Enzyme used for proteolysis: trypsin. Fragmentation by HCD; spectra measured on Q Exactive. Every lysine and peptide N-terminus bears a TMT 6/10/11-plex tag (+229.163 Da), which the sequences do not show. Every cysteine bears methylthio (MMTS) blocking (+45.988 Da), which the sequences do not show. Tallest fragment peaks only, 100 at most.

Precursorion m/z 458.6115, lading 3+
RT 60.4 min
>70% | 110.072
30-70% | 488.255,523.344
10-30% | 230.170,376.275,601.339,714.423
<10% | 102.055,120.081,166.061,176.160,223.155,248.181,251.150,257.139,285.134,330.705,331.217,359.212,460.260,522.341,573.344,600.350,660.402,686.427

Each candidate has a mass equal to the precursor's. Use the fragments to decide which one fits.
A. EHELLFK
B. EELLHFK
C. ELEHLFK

B, that is, EELLHFK. Series b and y, matched ions: 3 for A, 8 for B and 4 for C.

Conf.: highly likely, 95%
Other contenders: EEIIHFK [less likely, 5%]
Peak annotations for the leading candidate: 376.275 -> y1 +K, 523.344 -> y2 +F, 660.402 -> y3 +H, 330.705 -> y3++, 359.212 -> b1 +E, 488.255 -> b2 +E, 601.339 -> b3 +L, 714.423 -> b4 +L, 331.217 -> a1, 460.260 -> a2, 573.344 -> a3, 686.427 -> a4, 223.155 -> int LH-CO, 251.150 -> int LH, 257.139 -> int HF-CO, 285.134 -> int HF, 102.055 -> E immonium, 110.072 -> H immonium, 120.081 -> F immonium, 230.170 -> whole tag